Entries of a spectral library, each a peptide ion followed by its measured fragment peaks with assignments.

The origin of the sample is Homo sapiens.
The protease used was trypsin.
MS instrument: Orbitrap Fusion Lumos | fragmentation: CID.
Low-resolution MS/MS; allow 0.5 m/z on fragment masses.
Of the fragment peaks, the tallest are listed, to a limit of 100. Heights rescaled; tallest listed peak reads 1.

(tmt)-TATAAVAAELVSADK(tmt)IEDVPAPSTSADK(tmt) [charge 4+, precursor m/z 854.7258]
<pre>
1266.5:0.02;
1242.7:0.06;
1242.0:0.21 = b21++;
1201.7:0.02 = y10;
1178.4:0.05;
1168.5:0.05;
1158.8:0.12;
1158.0:1.00 = b19++;
1114.1:0.06;
1109.1:0.03;
1108.4:0.16 = b18++;
1104.4:0.03;
1103.7:0.19 = y9 M+1;
1102.7:0.49 = y9;
1102.1:0.03;
1095.6:0.02;
1088.7:0.02;
1087.7:0.05;
1071.1:0.05;
1066.0:0.02;
1060.7:0.02;
1051.7:0.02;
1050.9:0.05;
1015.9:0.02;
1005.5:0.03 = y8;
996.1:0.09;
995.5:0.10;
988.6:0.03;
986.5:0.09 = b16++;
976.2:0.03;
970.2:0.04;
952.8:0.04;
946.5:0.02;
935.5:0.07 = y7 M+1;
934.6:0.20 = y7;
931.5:0.02;
930.6:0.03;
929.8:0.11 = b15++;
917.8:0.02;
917.1:0.02;
902.8:0.02;
901.8:0.02;
870.3:0.06;
869.2:0.05;
845.8:0.02;
844.6:0.02;
843.4:0.03;
840.6:0.02;
839.0:0.30;
838.3:0.02;
836.9:0.03;
835.2:0.04;
834.4:0.04;
833.6:0.02;
832.7:0.02;
831.6:0.02;
830.6:0.06;
828.4:0.07;
824.7:0.02;
823.4:0.03;
815.7:0.02;
814.3:0.02;
804.8:0.05;
772.5:0.45;
768.5:0.02;
767.2:0.03;
766.2:0.03;
763.0:0.04;
751.5:0.03;
750.6:0.03;
739.4:0.29;
733.4:0.02;
715.6:0.02;
701.0:0.14;
693.7:0.02;
684.7:0.14;
679.0:0.03;
659.2:0.02;
658.1:0.41 = b12++;
655.6:0.02;
649.4:0.06 = y4;
648.6:0.04;
644.1:0.04;
636.5:0.02;
620.2:0.15;
615.6:0.02;
614.7:0.22;
601.6:0.03;
580.1:0.03;
565.1:0.10 = b10++;
562.4:0.04 = y3;
552.8:0.03;
552.0:0.47 = y9++;
533.9:0.02;
508.4:0.04;
491.4:0.06 = y2;
467.9:0.20 = y7++;
444.3:0.02;
443.5:0.04;
376.3:0.04 = y1
</pre>
Confidence: 99%

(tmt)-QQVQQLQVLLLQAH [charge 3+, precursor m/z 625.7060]
<pre>
1162.7:0.02;
1082.7:0.03 = b7;
1034.6:0.04 = y9;
954.6:0.05 = b6;
922.5:0.02 = y8 M+1;
921.6:0.14 = y8;
904.6:0.02;
875.3:0.16;
860.6:0.12 = b13++;
851.0:0.01;
841.6:0.13 = b5;
806.5:0.12;
794.5:0.03 = y7 M+1;
793.6:0.22 = y7;
788.5:0.03;
761.1:0.50 = b11++;
759.6:0.01;
749.4:0.07;
746.2:0.16;
741.5:0.01;
731.5:0.02;
713.5:0.08 = b4;
705.7:0.01;
704.5:0.74 = b10++;
703.7:0.02;
695.4:0.04;
694.4:0.38 = y6;
693.4:0.01;
681.4:0.01;
679.4:0.02;
656.5:0.01;
648.0:0.64 = b9++;
646.4:0.02;
636.5:0.01;
634.4:0.08;
618.1:0.01;
617.0:0.17;
614.7:0.03;
613.7:0.02;
611.5:0.02;
610.4:0.01;
609.5:0.02;
607.8:0.04;
605.6:0.04;
604.6:0.02;
603.5:0.02;
602.6:0.01;
601.5:0.02;
600.7:0.02;
599.4:0.02;
598.1:0.02;
596.4:0.01;
594.0:0.02;
592.4:0.02;
591.4:1.00 = b8++;
590.8:0.02;
589.3:0.02;
585.4:0.08 = b3;
582.7:0.06;
581.5:0.29 = y5;
577.4:0.03;
576.6:0.01;
572.6:0.03;
569.0:0.01;
567.6:0.02;
565.3:0.02;
563.9:0.06;
560.4:0.02;
559.5:0.02;
541.9:0.22 = b7++;
533.3:0.02;
517.8:0.03 = y9++;
515.3:0.03;
514.4:0.03;
511.8:0.02;
505.4:0.23;
502.2:0.08;
498.3:0.02;
492.3:0.01;
486.3:0.05 = b2;
485.4:0.03;
477.8:0.38 = b6++;
469.4:0.03;
468.3:0.39 = y4;
464.0:0.02;
461.3:0.02 = y8++;
454.3:0.02;
452.3:0.03;
445.2:0.14;
421.3:0.18 = b5++;
417.1:0.02;
404.0:0.02;
376.3:0.28;
370.2:0.02;
357.3:0.06;
355.2:0.14 = y3;
338.1:0.06 = y3-NH3;
337.2:0.05 = y3-H2O;
293.2:0.01;
227.1:0.04 = y2
</pre>
Confidence: 99%